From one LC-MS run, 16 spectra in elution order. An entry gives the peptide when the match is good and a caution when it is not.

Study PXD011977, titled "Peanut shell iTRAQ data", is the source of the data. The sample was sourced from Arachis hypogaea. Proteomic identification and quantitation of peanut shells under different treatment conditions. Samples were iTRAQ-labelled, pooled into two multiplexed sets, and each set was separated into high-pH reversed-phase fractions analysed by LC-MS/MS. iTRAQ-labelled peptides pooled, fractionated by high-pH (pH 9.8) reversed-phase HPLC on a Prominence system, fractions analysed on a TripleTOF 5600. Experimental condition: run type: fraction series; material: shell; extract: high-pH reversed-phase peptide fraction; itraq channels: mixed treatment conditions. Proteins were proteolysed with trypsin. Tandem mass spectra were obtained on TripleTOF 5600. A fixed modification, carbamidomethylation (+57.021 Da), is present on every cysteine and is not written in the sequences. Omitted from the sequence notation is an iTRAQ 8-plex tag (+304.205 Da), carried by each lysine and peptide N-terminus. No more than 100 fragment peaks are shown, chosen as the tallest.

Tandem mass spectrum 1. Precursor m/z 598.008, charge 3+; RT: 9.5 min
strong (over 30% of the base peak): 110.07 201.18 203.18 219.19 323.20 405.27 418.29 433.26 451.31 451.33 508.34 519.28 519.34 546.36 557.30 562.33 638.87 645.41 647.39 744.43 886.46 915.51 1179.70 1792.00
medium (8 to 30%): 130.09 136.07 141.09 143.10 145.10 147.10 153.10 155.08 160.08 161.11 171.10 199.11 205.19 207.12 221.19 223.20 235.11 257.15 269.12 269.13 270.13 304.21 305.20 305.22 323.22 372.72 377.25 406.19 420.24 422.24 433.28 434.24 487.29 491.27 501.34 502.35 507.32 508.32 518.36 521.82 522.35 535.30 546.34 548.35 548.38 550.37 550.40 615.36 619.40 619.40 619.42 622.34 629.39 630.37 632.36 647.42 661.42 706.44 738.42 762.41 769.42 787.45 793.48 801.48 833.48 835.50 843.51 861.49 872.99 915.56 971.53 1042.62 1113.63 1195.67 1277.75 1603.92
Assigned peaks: 451.33: y1, 793.48: y4, 418.29: b1, 519.34: b2, 886.46: b5, 557.30: b7(2+), 661.42: y3-H2O, 501.34: b2-H2O, 491.27: b6-H2O(2+), 1792.00: parent
Peptide: ITHDDINEVK
P(correct): 60%
Precursor neutral mass: 1791.002 Da

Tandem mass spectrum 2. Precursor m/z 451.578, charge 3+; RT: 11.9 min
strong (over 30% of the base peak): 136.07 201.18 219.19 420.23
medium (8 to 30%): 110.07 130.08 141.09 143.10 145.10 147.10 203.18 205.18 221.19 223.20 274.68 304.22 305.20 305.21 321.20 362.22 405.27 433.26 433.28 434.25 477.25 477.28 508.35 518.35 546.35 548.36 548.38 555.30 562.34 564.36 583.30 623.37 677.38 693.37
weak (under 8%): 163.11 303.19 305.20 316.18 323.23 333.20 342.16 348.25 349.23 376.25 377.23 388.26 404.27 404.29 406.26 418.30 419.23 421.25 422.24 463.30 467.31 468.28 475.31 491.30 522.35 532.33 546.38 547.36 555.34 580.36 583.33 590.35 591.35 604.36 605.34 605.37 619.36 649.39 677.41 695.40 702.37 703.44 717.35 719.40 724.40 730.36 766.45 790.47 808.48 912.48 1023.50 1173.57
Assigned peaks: none made
Peptide: no peptide assigned
Precursor neutral mass: 1351.712 Da

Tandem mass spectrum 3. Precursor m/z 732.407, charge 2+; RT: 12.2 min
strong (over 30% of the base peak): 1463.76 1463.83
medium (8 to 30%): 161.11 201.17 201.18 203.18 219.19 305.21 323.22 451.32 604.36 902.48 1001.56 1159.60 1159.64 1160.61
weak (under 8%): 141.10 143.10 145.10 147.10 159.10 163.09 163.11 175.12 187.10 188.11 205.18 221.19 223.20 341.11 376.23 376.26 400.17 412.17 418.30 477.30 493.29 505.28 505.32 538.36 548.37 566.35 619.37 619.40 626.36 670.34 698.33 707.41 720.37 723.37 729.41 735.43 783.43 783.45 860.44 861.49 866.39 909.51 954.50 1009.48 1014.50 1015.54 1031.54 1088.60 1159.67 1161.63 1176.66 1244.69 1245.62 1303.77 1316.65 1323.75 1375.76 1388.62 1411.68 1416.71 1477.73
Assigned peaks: 451.32: y1, 566.35: y2, 729.41: y3, 860.44: y4, 376.26: b1, 604.36: b3, 477.30: a2
Peptide: AEVMYDK
P(correct): 55%
Precursor neutral mass: 1462.799 Da

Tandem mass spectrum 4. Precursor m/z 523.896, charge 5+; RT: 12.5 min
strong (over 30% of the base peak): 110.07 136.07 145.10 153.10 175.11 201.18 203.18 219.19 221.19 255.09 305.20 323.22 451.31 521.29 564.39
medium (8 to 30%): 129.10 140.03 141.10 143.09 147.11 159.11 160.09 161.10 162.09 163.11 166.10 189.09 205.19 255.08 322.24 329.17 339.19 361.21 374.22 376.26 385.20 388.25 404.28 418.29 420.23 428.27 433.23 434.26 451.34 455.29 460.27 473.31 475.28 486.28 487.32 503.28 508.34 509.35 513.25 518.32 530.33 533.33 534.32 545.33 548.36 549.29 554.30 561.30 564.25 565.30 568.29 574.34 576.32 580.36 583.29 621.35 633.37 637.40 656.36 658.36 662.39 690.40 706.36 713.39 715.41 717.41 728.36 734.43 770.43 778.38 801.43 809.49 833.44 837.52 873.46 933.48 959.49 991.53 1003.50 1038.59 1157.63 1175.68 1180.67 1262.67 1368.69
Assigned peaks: none made
Peptide: no peptide assigned
Precursor neutral mass: 2614.444 Da

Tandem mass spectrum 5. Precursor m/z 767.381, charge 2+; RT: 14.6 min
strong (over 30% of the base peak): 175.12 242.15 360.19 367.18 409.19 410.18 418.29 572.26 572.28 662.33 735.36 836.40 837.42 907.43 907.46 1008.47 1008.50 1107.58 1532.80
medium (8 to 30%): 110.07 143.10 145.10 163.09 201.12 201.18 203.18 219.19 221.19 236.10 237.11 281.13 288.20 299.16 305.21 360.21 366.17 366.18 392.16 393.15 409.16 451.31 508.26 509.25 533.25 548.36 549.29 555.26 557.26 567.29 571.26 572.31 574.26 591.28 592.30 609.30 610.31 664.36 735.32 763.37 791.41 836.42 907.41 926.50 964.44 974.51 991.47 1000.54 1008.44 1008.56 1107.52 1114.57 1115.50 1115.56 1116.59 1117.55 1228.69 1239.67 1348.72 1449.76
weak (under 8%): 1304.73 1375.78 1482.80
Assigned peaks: none made
Peptide: unidentified
Precursor neutral mass: 1532.747 Da

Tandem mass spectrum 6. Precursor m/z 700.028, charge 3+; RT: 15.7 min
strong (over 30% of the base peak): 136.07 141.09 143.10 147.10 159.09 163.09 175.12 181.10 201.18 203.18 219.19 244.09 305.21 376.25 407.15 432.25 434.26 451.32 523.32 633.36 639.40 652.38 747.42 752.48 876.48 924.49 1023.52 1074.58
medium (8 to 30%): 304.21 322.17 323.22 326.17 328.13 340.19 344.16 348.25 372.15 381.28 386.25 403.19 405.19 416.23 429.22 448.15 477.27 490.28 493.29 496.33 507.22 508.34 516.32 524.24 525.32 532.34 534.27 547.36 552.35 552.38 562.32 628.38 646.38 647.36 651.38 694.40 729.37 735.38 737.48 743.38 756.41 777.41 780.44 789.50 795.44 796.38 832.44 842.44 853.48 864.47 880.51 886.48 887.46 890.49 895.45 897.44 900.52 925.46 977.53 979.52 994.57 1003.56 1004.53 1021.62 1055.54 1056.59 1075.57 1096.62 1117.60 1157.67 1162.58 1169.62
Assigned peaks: none made
Peptide: unassigned
Precursor neutral mass: 2097.062 Da

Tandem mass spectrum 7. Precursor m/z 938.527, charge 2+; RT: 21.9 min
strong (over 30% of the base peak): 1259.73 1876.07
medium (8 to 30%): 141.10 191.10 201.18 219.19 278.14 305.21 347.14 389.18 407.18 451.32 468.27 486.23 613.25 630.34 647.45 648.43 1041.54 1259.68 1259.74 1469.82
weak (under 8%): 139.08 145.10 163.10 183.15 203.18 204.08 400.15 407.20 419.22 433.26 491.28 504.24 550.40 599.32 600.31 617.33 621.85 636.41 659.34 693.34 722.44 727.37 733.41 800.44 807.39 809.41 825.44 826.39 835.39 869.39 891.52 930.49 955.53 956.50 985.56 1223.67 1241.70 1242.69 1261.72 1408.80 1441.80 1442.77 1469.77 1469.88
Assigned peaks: 451.32: y1, 722.44: y4, 1408.80: y11, 468.27: b1, 599.32: b2, 727.37: b4, 1041.54: b7, 1259.73: y10-H2O
Peptide: YMGANISLSPSK
P(correct): 70%
Precursor neutral mass: 1875.039 Da

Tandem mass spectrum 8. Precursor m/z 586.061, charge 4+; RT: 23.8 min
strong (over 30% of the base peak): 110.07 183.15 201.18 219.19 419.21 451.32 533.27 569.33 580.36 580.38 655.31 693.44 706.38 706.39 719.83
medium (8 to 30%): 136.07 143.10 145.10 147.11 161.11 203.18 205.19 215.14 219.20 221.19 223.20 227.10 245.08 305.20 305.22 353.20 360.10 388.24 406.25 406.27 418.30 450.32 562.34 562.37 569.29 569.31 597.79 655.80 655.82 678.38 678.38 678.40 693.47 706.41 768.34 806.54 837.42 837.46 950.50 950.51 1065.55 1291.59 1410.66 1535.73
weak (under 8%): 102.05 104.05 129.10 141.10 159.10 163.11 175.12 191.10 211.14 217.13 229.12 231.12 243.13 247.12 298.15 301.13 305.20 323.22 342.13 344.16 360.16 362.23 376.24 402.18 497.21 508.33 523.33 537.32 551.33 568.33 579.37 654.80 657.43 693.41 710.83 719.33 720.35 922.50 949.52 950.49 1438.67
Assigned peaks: 451.32: y1, 580.36: y2, 693.44: y3, 806.54: y4, 406.25: b1, 569.33: b2, 706.39: b3, 837.42: b4, 419.21: b4(2+), 950.51: b5, 1065.55: b6, 533.27: b6(2+), 597.79: b7(2+), 655.31: b8(2+), 1438.67: b9, 719.83: b9(2+), 1535.73: b10, 768.34: b10(2+), 562.34: y2-H2O, 1291.59: b8-H2O, 710.83: b9-H2O(2+), 678.38: a3, 229.12: ID internal, 245.08: DE internal, 301.13: YH internal, 360.10: DED internal, 360.16: MID internal, 104.05: immonium M
Peptide: TYHMIDEDEPILEK
P(correct): 98%
Precursor neutral mass: 2340.215 Da

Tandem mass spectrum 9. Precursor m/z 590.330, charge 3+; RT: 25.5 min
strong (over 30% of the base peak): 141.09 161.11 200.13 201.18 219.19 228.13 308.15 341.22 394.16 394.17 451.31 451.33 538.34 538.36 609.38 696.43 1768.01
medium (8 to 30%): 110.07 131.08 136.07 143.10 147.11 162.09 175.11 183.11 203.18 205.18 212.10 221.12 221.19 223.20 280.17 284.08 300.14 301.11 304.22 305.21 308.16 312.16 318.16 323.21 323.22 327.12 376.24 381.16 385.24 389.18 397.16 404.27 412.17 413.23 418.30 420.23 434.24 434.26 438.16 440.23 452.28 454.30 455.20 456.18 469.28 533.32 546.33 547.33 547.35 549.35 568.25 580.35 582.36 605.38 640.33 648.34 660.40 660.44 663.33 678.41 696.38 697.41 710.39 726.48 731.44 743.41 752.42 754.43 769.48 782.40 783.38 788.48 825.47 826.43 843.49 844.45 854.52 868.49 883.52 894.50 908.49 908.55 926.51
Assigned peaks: none made
Peptide: no confident match
Precursor neutral mass: 1767.968 Da

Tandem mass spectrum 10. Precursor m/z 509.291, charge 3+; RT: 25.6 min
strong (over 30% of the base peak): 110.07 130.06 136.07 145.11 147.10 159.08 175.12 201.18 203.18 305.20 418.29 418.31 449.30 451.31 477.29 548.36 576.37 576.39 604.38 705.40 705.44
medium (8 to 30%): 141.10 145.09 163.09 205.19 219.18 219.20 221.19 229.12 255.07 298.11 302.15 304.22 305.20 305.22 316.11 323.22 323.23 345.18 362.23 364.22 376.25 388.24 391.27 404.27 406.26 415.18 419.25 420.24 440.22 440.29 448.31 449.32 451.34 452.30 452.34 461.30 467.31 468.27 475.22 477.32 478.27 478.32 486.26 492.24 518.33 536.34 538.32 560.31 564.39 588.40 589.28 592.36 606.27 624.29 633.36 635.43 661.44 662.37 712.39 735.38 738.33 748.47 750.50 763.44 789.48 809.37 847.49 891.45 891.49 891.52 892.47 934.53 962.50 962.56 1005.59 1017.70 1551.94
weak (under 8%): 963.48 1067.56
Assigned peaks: none made
Peptide: unidentified
Precursor neutral mass: 1524.851 Da

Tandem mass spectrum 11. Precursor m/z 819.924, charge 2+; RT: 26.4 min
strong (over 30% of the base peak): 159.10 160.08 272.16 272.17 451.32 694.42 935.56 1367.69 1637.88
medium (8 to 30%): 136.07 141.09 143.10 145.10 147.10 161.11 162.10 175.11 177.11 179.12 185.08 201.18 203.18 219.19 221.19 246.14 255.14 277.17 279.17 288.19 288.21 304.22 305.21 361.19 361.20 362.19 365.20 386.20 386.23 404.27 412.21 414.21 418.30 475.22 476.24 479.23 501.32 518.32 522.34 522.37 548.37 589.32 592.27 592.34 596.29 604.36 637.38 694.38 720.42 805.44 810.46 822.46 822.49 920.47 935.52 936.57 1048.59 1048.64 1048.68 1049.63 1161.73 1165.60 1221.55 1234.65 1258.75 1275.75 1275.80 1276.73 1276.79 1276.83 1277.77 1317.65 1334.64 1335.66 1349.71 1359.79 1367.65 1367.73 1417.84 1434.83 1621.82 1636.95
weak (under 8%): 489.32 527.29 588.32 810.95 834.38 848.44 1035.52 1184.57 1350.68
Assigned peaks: 272.17: y2, 1221.55: y11, 418.30: b1, 604.36: b3, 848.44: b5, 1165.60: b8, 1367.65: b10, 255.14: y2-NH3
Peptide: LADDEFGLSDPR
P(correct): 45%
Precursor neutral mass: 1637.833 Da

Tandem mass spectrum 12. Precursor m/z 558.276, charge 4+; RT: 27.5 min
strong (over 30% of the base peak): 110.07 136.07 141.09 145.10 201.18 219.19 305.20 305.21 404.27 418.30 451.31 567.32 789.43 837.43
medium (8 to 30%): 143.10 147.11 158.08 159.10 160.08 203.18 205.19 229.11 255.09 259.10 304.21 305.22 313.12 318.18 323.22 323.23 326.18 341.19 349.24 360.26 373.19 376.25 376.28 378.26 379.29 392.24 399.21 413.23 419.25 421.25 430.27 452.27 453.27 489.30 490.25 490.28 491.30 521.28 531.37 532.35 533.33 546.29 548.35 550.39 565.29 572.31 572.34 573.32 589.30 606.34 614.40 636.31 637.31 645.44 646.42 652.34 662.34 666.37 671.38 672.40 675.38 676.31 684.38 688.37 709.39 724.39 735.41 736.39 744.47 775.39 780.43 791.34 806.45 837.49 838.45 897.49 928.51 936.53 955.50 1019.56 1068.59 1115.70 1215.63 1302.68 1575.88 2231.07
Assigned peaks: 490.25: y4, 676.31: y6, 791.34: y7, 955.50: b5, 1068.59: b6, 1215.63: b7, 1302.68: b8, 806.45: b4-H2O, 392.24: a1, 548.35: a2, 110.07: immonium H
Peptide: DRFTMLFSHDADSMPR
P(correct): 45%
Precursor neutral mass: 2229.075 Da

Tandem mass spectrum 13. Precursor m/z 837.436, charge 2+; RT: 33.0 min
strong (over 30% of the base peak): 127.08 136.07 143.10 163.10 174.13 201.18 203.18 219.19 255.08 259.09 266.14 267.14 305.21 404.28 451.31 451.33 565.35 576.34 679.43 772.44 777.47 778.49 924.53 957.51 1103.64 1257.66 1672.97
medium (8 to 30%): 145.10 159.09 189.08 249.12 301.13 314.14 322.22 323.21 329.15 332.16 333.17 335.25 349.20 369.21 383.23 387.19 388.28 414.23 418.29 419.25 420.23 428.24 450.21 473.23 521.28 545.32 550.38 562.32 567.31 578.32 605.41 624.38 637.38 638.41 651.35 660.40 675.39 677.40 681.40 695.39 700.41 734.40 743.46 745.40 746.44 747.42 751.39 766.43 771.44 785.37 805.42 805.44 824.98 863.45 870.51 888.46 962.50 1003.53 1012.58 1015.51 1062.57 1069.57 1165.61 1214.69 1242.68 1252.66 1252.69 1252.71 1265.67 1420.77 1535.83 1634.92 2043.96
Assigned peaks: none made
Peptide: unknown
Precursor neutral mass: 1672.857 Da

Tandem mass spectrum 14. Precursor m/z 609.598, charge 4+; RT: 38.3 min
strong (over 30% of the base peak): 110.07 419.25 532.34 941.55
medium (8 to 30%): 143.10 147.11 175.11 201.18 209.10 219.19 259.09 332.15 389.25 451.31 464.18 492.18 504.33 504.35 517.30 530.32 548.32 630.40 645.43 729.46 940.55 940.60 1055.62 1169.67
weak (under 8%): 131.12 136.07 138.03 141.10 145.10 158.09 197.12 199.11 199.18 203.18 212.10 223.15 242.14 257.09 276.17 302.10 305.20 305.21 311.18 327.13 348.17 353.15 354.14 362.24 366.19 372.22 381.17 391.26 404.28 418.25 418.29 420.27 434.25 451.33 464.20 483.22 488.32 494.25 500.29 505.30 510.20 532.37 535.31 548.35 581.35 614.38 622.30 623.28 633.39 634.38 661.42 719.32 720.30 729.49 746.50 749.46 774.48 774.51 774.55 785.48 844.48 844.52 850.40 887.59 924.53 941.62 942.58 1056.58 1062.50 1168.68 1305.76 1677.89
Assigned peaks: none made
Peptide: not identified
Precursor neutral mass: 2434.363 Da

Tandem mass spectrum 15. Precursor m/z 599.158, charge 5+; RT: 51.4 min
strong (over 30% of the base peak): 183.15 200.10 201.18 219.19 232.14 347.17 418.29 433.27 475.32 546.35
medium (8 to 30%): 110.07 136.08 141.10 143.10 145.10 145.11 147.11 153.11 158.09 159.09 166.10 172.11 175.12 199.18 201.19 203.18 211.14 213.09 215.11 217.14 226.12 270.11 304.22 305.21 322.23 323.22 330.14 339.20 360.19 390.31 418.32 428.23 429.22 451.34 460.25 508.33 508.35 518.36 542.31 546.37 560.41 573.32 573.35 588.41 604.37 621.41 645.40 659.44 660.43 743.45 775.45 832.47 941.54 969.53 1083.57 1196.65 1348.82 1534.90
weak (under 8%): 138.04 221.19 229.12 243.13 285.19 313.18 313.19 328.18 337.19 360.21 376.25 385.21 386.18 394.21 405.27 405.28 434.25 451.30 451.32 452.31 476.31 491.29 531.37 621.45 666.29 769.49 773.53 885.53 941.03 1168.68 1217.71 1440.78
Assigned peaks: none made
Peptide: unknown
Precursor neutral mass: 2990.754 Da

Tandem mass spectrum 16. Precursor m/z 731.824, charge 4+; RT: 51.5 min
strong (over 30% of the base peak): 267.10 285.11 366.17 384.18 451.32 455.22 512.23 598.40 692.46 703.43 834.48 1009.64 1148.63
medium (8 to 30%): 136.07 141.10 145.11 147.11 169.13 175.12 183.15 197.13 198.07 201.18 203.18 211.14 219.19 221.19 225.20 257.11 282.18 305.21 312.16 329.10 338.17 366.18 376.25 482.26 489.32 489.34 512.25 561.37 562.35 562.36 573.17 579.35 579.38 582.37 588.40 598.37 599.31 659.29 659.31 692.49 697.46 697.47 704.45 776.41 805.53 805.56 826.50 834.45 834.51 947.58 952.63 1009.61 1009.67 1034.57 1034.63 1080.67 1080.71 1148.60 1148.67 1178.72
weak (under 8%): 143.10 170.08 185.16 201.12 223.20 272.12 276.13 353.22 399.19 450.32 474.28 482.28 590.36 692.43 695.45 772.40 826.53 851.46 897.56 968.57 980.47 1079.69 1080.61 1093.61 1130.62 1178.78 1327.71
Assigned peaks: none made
Peptide: none found
Precursor neutral mass: 2923.267 Da